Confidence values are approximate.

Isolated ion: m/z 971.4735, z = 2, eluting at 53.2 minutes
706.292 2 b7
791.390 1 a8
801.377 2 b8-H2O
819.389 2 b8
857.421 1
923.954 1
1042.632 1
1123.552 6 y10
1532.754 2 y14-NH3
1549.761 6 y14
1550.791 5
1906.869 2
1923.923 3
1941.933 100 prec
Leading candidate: GATYPSEIPKEDSTTFAK 60%

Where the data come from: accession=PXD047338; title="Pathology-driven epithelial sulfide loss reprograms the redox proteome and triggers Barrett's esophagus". Sample species: Homo sapiens. Conditions of this sample: material: esophageal biopsy. Proteolytic enzyme: trypsin. Data were collected on timsTOF Pro 2.